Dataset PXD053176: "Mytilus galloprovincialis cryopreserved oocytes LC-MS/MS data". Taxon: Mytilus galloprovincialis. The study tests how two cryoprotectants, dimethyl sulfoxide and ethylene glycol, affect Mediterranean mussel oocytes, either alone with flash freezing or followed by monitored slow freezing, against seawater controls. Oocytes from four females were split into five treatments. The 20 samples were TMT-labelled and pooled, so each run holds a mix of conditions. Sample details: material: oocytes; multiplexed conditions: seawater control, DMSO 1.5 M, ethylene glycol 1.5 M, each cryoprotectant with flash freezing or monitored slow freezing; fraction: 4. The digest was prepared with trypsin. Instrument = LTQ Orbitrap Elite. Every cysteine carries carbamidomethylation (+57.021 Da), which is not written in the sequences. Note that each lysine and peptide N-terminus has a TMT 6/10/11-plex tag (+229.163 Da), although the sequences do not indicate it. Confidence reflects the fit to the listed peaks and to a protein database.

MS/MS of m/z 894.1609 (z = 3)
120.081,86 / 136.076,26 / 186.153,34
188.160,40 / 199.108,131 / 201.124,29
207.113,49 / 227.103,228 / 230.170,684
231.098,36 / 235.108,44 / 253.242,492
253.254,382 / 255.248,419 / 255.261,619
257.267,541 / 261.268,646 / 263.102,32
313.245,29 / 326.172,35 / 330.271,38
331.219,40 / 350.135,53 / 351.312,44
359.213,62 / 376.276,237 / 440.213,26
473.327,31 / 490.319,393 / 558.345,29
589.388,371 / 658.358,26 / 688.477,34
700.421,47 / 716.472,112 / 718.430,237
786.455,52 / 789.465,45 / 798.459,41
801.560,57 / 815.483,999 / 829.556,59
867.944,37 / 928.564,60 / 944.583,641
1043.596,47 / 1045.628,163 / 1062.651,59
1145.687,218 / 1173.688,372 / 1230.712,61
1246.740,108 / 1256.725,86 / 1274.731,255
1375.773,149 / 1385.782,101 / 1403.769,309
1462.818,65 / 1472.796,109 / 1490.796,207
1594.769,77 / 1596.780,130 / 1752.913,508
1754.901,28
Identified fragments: [(376.28, "y1 +K"), (490.32, "y2 +N"), (589.39, "y3 +V"), (718.43, "y4 +E"), (815.48, "y5 +P"), (928.56, "y6 +I"), (1043.60, "y7 +D"), (359.21, "b1 +E"), (716.47, "b2 +K"), (829.56, "b3 +I"), (944.58, "b4 +D"), (1045.63, "b5 +T"), (1173.69, "b6 +Q"), (1274.73, "b7 +T"), (1403.77, "b8 +E"), (1752.91, "b11 +SFD"), (700.42, "y4-H2O"), (798.46, "y5-NH3"), (1256.73, "b7-H2O"), (1472.80, "b9-H2O"), (867.94, "b11-H2O++"), (331.22, "a1"), (688.48, "a2"), (801.56, "a3"), (1145.69, "a6"), (1246.74, "a7"), (199.11, "internal-PE-CO"), (207.11, "internal-SF-CO"), (227.10, "internal-PE"), (231.10, "internal-TE"), (235.11, "internal-SF"), (263.10, "internal-FD"), (326.17, "internal-DIP"), (350.14, "internal-SFD"), (440.21, "internal-PEVN"), (120.08, "immonium F"), (230.17, "whole tag")]
Match: EKIDTQTESFDIPEVNK
Confidence: firm, 99%
Molecular formula: C110[13C]12H197N24[15N]3O39
Calculated mass: 2679.4576 Da
Share of listed intensity explained: 61%
Source protein: Hypoxia up-regulated protein 1 (MGAL_10B092176B, A0A8B6D5X1)
Position in protein: 73-89
Protein's organism: Mytilus galloprovincialis